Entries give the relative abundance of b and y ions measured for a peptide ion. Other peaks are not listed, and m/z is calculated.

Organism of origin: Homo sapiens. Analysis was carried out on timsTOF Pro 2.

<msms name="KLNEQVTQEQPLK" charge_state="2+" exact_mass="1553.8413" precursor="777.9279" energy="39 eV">
<mzs>260.197 356.229 357.250 485.272 613.330 614.351 712.399 742.409 843.457 941.505 942.525 1070.548 1070.584 1198.606 1199.627 1313.670</mzs>
<intensities>75 54 98 34 76 53 47 80 100 72 73 52 24 46 42 76</intensities>
<ann>"y2" "b3" "y3" "b4" "b5" "y5" "b6" "y6" "y7" "b8" "y8" "b9" "y9" "b10" "y10" "y11"</ann>
</msms>

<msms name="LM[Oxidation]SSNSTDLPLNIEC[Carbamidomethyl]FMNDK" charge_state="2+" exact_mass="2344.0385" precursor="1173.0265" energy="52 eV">
<mzs>376.183 507.223 549.234 636.266 654.292 737.313 814.322 943.365 965.424 1056.449 1170.492 1380.629 1493.713</mzs>
<intensities>87 100 59 85 75 90 97 97 31 75 54 74 51</intensities>
<ann>"y3" "y4" "b5" "b6" "y5" "b7" "y6" "y7" "b9" "y8" "y9" "y11" "y12"</ann>
</msms>

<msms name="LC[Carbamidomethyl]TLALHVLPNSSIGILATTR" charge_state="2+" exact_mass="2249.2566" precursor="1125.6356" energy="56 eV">
<mzs>375.170 448.251 488.254 559.291 672.375 731.441 809.434 908.502 931.557 1021.586 1118.639 1229.685 1232.682 1342.769 1578.896</mzs>
<intensities>72 46 32 54 44 44 100 48 35 48 65 37 33 56 28</intensities>
<ann>"b3" "y4" "b4" "b5" "b6" "y7" "b7" "b8" "y9" "b9" "b10" "y12" "b11" "y13" "y15"</ann>
</msms>

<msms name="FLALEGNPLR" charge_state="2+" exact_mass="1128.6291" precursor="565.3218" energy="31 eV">
<mzs>261.160 332.197 385.256 499.299 556.320 685.363 798.447 869.484 982.568</mzs>
<intensities>23 48 6 25 45 100 52 67 16</intensities>
<ann>"b2" "b3" "y3" "y4" "y5" "y6" "y7" "y8" "y9"</ann>
</msms>

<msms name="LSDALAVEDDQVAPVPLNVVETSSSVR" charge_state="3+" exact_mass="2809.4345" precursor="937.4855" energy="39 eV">
<mzs>316.150 387.187 432.725 448.251 482.259 500.271 535.283 571.309 636.331 644.349 670.377 742.409 765.374 777.928 799.420 864.442 914.447 963.511 1029.474 1071.040 1077.553 1120.574 1157.532 1190.638 1256.600 1287.690 1327.638 1483.812 1523.759 1554.849</mzs>
<intensities>16 18 25 8 15 16 15 29 20 100 25 21 14 17 10 44 11 17 16 18 16 29 8 9 11 1 8 15 12 15</intensities>
<ann>"b3" "b4" "y8^2" "y4" "y9^2" "b5" "y5" "b6" "y6" "y12^2" "b7" "y14^2" "y7" "y15^2" "b8" "y8" "b9" "y9" "b10" "y20^2" "y10" "y21^2" "b11" "y11" "b12" "y12" "b13" "y14" "b15" "y15"</ann>
</msms>

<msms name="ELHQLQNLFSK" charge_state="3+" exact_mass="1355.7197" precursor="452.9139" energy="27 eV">
<mzs>234.145 380.193 381.213 494.297 557.804 608.340 621.336 736.399 849.483 977.541</mzs>
<intensities>100 50 73 37 55 60 56 89 67 38</intensities>
<ann>"y2" "b3" "y3" "y4" "y9^2" "y5" "b5" "y6" "y7" "y8"</ann>
</msms>

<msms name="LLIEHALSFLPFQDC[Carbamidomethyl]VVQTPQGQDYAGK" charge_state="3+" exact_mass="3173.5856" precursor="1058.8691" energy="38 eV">
<mzs>438.235 482.230 532.754 553.262 596.783 617.863 646.318 677.398 681.320 738.342 790.482 866.400 877.514 892.956 942.490 963.453 992.024 1019.470 1024.583 1056.053 1064.501 1076.012 1106.577 1137.667 1149.547 1192.559 1219.133 1247.644 1291.628 1486.237</mzs>
<intensities>100 68 63 42 62 72 58 48 82 33 77 40 44 66 47 99 60 88 25 43 47 64 42 32 58 45 55 41 34 16</intensities>
<ann>"y4" "y9^2" "y10^2" "y5" "y11^2" "b11^2" "y12^2" "b6" "y6" "y7" "b7" "y8" "b8" "b15^2" "b16^2" "y9" "b17^2" "y18^2" "b9" "b18^2" "y10" "y19^2" "b19^2" "b10" "y20^2" "y11" "b21^2" "b22^2" "y12" "b26^2"</ann>
</msms>

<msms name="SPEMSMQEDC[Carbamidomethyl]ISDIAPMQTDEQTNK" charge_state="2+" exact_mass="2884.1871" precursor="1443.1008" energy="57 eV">
<mzs>619.305 663.248 791.306 835.379 920.349 963.438 1191.531 1262.568 1308.490 1375.652 1694.671</mzs>
<intensities>100 46 8 73 27 58 54 59 37 70 24</intensities>
<ann>"y5" "b6" "b7" "y7" "b8" "y8" "y10" "y11" "b11" "y12" "b15"</ann>
</msms>

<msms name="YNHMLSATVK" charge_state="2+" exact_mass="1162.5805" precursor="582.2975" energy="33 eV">
<mzs>347.229 415.172 505.298 546.213 618.382 659.297 746.329 749.423 817.366 886.482 918.414 1000.524 1017.482</mzs>
<intensities>46 84 73 14 53 60 64 73 77 100 6 44 37</intensities>
<ann>"y3" "b3" "y5" "b4" "y6" "b5" "b6" "y7" "b7" "y8" "b8" "y9" "b9"</ann>
</msms>

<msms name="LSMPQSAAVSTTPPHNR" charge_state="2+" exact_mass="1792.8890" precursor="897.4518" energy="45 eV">
<mzs>523.274 620.326 721.374 786.381 885.450 909.454 1079.559 1150.596 1368.683</mzs>
<intensities>62 81 100 62 68 70 59 72 56</intensities>
<ann>"y4" "y5" "y6" "b8" "b9" "y8" "y10" "y11" "b14"</ann>
</msms>

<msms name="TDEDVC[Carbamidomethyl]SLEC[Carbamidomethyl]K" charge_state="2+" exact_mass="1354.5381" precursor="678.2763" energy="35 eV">
<mzs>549.270 636.302 796.333 1010.428 1139.471</mzs>
<intensities>59 55 29 100 41</intensities>
<ann>"y4" "y5" "y6" "y8" "y9"</ann>
</msms>